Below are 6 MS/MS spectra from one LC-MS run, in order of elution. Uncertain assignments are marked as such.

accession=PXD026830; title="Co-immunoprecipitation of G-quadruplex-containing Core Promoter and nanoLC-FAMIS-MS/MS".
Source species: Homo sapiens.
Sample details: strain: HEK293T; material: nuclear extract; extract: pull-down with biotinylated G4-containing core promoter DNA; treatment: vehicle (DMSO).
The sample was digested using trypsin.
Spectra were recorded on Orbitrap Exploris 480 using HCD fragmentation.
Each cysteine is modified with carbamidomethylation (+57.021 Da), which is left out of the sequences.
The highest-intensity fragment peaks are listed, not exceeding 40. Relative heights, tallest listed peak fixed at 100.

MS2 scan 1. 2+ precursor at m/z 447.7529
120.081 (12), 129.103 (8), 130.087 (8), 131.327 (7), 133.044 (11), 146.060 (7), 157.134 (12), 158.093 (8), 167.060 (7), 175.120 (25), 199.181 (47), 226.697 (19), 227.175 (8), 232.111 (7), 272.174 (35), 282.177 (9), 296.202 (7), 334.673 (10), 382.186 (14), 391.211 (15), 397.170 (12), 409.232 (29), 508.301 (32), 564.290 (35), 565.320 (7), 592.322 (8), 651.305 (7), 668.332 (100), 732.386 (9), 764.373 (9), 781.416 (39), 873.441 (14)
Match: ILCVHPR
Probability: 0.99
Formula: C39H67N13O9S
Mass error: +0.8 ppm
Fragment ions:
120.081 12 unassigned
129.103 8 unassigned
130.087 8 unassigned
131.327 7 unassigned
133.044 11 imm. C(cam)
146.060 7 unassigned
157.134 12 unassigned
158.093 8 y1-NH3
167.060 7 unassigned
175.120 25 y1
199.181 47 a2
226.697 19 unassigned
227.175 8 b2
232.111 7 unassigned
272.174 35 y2
282.177 9 unassigned
296.202 7 unassigned
334.673 10 y5^2
382.186 14 unassigned
391.211 15 y6^2
397.170 12 unassigned
409.232 29 y3
508.301 32 y4
564.290 35 unassigned
565.320 7 unassigned
592.322 8 unassigned
651.305 7 y5-NH3
668.332 100 y5
732.386 9 unassigned
764.373 9 unassigned
781.416 39 y6
873.441 14 unassigned

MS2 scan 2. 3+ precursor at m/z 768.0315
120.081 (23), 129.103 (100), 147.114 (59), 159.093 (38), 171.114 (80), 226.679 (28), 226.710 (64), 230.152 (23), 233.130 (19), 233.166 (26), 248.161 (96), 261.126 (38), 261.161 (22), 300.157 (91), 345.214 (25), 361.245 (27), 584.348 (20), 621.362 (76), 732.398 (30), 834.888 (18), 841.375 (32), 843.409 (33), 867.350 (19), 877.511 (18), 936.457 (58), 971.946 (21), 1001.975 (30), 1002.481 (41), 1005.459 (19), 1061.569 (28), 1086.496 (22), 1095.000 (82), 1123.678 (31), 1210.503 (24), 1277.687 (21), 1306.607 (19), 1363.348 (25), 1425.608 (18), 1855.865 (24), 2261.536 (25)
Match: LGEMWNNLNDSEKQPYITK + a sodium ion in place of a proton (+21.982 Da) (site open)
Probability: 0.90
Fragment ions:
120.081 23 unassigned
129.103 100 y1-H2O
147.114 59 y1
159.093 38 imm. W
171.114 80 b2
226.679 28 unassigned
226.710 64 unassigned
230.152 23 y2-H2O
233.130 19 int(PY-CO)
233.166 26 unassigned
248.161 96 y2
261.126 38 int(PY)
261.161 22 unassigned
300.157 91 b3
345.214 25 unassigned
361.245 27 y3
584.348 20 unassigned
621.362 76 y5
732.398 30 y6-NH3
834.888 18 y14-NH3^2
841.375 32 b14^2
843.409 33 y14^2
867.350 19 unassigned
877.511 18 y7
936.457 58 y15^2
971.946 21 unassigned
1001.975 30 y16^2
1002.481 41 y16^2 isotope
1005.459 19 unassigned
1061.569 28 unassigned
1086.496 22 y18-NH3^2
1095.000 82 y18^2
1123.678 31 unassigned
1210.503 24 unassigned
1277.687 21 unassigned
1306.607 19 unassigned
1363.348 25 unassigned
1425.608 18 unassigned
1855.865 24 unassigned
2261.536 25 unassigned

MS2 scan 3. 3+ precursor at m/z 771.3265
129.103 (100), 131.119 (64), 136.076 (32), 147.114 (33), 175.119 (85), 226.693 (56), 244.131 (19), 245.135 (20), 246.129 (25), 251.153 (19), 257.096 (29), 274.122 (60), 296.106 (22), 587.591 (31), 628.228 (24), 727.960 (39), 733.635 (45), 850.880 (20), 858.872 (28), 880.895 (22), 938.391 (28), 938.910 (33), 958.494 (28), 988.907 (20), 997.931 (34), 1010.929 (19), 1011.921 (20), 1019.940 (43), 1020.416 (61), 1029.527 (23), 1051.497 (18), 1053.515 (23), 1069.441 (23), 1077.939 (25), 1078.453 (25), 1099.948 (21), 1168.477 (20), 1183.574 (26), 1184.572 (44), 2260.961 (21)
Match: LCYDAFTENMAGENQLLER with a calcium ion in place of two protons (+37.947 Da) (unlocalised)
Probability: 0.40
Fragment ions:
129.103 100 unassigned
131.119 64 unassigned
136.076 32 imm. Y
147.114 33 unassigned
175.119 85 y1
226.693 56 unassigned
244.131 19 unassigned
245.135 20 unassigned
246.129 25 a2
251.153 19 unassigned
257.096 29 unassigned
274.122 60 b2
296.106 22 unassigned
587.591 31 unassigned
628.228 24 unassigned
727.960 39 unassigned
733.635 45 y18^3
850.880 20 unassigned
858.872 28 unassigned
880.895 22 y15^2
938.391 28 y16^2
938.910 33 unassigned
958.494 28 y8
988.907 20 unassigned
997.931 34 unassigned
1010.929 19 y17-H2O^2
1011.921 20 unassigned
1019.940 43 y17^2
1020.416 61 unassigned
1029.527 23 y9
1051.497 18 unassigned
1053.515 23 unassigned
1069.441 23 unassigned
1077.939 25 unassigned
1078.453 25 unassigned
1099.948 21 y18^2
1168.477 20 unassigned
1183.574 26 unassigned
1184.572 44 unassigned
2260.961 21 unassigned

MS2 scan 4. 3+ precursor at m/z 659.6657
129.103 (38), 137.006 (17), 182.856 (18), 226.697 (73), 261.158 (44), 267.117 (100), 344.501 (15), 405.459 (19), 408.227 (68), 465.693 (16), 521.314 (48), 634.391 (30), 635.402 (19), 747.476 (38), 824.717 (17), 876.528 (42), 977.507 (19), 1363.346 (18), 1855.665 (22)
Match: FILFIIFGTM[+15.9949]EEMQNK
Probability: 0.50
Other contenders: FILFIIFGTMEEM[+15.9949]QNK 0.15
Fragment ions, taking the likeliest candidate:
129.103 38 y1-H2O
137.006 17 unassigned
182.856 18 unassigned
226.697 73 unassigned
261.158 44 b2
267.117 100 unassigned
344.501 15 unassigned
405.459 19 unassigned
408.227 68 unassigned
465.693 16 unassigned
521.314 48 b4
634.391 30 b5
635.402 19 unassigned
747.476 38 b6
824.717 17 unassigned
876.528 42 b7-H2O
977.507 19 unassigned
1363.346 18 unassigned
1855.665 22 unassigned

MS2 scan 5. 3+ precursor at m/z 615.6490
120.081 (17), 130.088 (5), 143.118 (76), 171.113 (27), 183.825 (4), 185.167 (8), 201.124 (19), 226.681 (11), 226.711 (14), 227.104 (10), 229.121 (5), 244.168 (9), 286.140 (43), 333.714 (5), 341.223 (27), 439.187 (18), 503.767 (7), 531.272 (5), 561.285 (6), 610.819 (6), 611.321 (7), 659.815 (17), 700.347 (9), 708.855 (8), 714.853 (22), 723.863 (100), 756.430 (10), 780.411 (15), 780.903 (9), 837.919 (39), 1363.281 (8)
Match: GLDIPEVDLVIQSSPPK + a calcium ion in place of two protons (+37.947 Da) (site open)
Probability: 0.90
Fragment ions:
120.081 17 unassigned
130.088 5 y1-NH3
143.118 76 a2
171.113 27 b2
183.825 4 unassigned
185.167 8 unassigned
201.124 19 int(LD-CO)
226.681 11 unassigned
226.711 14 unassigned
227.104 10 int(PE)
229.121 5 int(LD)
244.168 9 y2
286.140 43 b3
333.714 5 unassigned
341.223 27 y3
439.187 18 unassigned
503.767 7 unassigned
531.272 5 unassigned
561.285 6 y10^2
610.819 6 y11^2
611.321 7 y11^2 isotope
659.815 17 unassigned
700.347 9 unassigned
708.855 8 unassigned
714.853 22 y13-H2O^2
723.863 100 y13^2
756.430 10 y7
780.411 15 y14^2
780.903 9 unassigned
837.919 39 y15^2
1363.281 8 unassigned

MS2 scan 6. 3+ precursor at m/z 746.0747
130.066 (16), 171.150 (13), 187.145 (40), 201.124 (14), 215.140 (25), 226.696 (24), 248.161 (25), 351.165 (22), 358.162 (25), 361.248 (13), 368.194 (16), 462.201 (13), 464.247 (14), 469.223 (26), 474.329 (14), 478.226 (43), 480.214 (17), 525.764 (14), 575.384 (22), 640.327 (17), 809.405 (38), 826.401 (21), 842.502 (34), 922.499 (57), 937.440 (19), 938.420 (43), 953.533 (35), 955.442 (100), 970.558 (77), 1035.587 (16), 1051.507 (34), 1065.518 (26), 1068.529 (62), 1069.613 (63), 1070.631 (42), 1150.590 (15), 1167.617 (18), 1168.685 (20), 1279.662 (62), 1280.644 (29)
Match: QLNHFWEIVVQD[-18.0106]GITLITK
Probability: 0.75
Other contenders: QLNHFWEIVVQDGIT[-18.0106]LITK 0.10
Fragment ions, taking the likeliest candidate:
130.066 16 unassigned
171.150 13 unassigned
187.145 40 int(IT-CO)
201.124 14 unassigned
215.140 25 int(IT)
226.696 24 unassigned
248.161 25 y2
351.165 22 unassigned
358.162 25 unassigned
361.248 13 y3
368.194 16 unassigned
462.201 13 unassigned
464.247 14 unassigned
469.223 26 b7-H2O^2
474.329 14 y4
478.226 43 b7^2
480.214 17 unassigned
525.764 14 b8-H2O^2
575.384 22 y5
640.327 17 b5
809.405 38 unassigned
826.401 21 b6
842.502 34 y8
922.499 57 unassigned
937.440 19 b7-H2O
938.420 43 b7-NH3
953.533 35 y9-NH3
955.442 100 b7
970.558 77 y9
1035.587 16 unassigned
1051.507 34 b8-NH3
1065.518 26 unassigned
1068.529 62 b8
1069.613 63 y10
1070.631 42 unassigned
1150.590 15 unassigned
1167.617 18 unassigned
1168.685 20 y11
1279.662 62 unassigned
1280.644 29 unassigned